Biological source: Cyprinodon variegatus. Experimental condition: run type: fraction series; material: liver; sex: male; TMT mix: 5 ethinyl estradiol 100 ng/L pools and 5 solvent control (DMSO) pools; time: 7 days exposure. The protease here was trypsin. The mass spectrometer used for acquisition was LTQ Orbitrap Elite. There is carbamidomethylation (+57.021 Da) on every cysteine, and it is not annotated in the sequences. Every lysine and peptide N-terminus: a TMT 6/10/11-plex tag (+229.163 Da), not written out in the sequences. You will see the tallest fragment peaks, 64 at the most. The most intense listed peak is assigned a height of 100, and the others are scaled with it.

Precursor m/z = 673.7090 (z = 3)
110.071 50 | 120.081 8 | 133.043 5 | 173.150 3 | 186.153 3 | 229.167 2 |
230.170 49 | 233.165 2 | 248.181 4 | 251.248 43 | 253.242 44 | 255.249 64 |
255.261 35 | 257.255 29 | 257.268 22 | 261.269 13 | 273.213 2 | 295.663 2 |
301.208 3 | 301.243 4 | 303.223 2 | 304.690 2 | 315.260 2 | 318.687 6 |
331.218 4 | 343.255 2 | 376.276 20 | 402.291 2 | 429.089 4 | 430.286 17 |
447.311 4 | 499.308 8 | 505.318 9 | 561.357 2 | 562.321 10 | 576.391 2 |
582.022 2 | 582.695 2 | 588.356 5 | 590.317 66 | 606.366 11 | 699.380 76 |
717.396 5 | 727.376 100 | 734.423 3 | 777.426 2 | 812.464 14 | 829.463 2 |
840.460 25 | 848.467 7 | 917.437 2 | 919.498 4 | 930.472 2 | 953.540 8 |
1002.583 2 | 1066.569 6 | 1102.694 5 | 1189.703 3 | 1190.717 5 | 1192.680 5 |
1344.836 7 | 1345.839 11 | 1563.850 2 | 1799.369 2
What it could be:
* TVCHLLFANQTEK: confident
Mods: only the fixed ones | Molecular formula: C84[13C]8H149N21[15N]2O25S | Monoisotopic mass: 2018.1025 Da | Error: +1.3 ppm | Bond coverage: 12 of 12 | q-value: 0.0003 | Protein match: NADH-cytochrome b5 reductase (A0A3Q2D5K5) | Taxon: Cyprinodon variegatus | Precursor neutral mass: 2018.105 Da | Residues the ladder does not order: none
Fragment matches: 110.071 is Imm-H, 120.081 is Imm-F, 133.043 is Imm-C(cam), 230.170 is cleaved tag, 303.223 is a(1), 331.218 is b(1), 376.276 is y(1), 402.291 is a(2), 430.286 is b(2), 505.318 is y(2), 562.321 is a(3), 588.356 is y(3)-H2O, 590.317 is b(3), 606.366 is y(3), 699.380 is a(4), 717.396 is y(4)-NH3, 727.376 is b(4), 734.423 is y(4), 812.464 is a(5), 840.460 is b(5), 848.467 is y(5), 919.498 is y(6), 953.540 is b(6), 1066.569 is y(7)